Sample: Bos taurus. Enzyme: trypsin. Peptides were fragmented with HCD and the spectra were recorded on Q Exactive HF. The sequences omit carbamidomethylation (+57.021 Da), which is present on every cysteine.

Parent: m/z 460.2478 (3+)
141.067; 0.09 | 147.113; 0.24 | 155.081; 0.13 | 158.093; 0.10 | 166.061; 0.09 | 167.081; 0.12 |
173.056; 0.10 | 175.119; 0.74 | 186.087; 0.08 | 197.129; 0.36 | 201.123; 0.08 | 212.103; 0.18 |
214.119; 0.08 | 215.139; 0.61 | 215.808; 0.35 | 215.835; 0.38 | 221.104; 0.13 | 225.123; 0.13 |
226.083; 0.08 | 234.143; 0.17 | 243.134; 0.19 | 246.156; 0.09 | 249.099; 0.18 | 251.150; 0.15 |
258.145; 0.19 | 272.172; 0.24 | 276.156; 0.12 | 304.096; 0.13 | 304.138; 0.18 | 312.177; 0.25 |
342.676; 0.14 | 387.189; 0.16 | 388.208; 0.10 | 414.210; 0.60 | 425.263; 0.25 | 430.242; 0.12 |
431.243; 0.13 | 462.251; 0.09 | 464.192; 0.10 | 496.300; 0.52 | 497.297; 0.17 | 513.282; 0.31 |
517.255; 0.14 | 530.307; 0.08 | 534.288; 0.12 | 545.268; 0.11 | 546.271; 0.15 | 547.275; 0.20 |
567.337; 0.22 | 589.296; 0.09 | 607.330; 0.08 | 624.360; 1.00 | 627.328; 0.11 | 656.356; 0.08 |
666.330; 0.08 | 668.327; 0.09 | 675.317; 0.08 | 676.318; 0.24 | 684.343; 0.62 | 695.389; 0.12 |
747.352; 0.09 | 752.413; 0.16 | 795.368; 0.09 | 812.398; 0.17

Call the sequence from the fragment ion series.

With a charge of 3+, the precursor at m/z 460.2478 amounts to 1377.722 Da as a neutral molecule.

y series from the C-terminal end, starting value H2O + H+ (19.018):
y1 175.119: +156.101 = R
y2 312.177: +137.058 = H
y3 425.263: +113.086 = L/I
y4 496.300: +71.037 = A
y5 567.337: +71.037 = A
y6 624.360: +57.023 = G
y7 695.389: +71.029 = A
y8 752.413: +57.024 = G
Between the last y ion and the whole peptide (MH+): 626.32 = a gap that this step does not resolve

b series read N-terminus first; origin at a proton (1.007):
b? 414.210: +413.203 = a gap that this step does not resolve
b? 513.282: +99.072 = V
b? 627.328: +114.046 = N
b? 684.343: +57.015 = G
b? 812.398: +128.055 = maybe Q, or A + G; order not shown

Together the steps give (413.203 Da)VNGAGAALHR, with each open stretch written as its mass. L is written for L/I.

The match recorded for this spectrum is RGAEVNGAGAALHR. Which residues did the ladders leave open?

The gap of 413.203 is RGAE, calculated 413.202.
Total: 1377.723 Da calculated, 1377.722 Da from the precursor.

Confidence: 99%
Assigned peaks: 175.119 [y1], 312.177 [y2], 425.263 [y3], 496.300 [y4], 567.337 [y5], 624.360 [y6], 695.389 [y7], 752.413 [y8], 414.210 [b4], 513.282 [b5], 627.328 [b6], 684.343 [b7], 342.676 [b7(2+)], 812.398 [b9], 534.288 [b12(2+)], 158.093 [y1-NH3], 607.330 [y6-NH3], 666.330 [b7-H2O], 795.368 [b9-NH3], 186.087 [int(GAG)], 214.119 [int(VN)], 251.150 [int(LH)]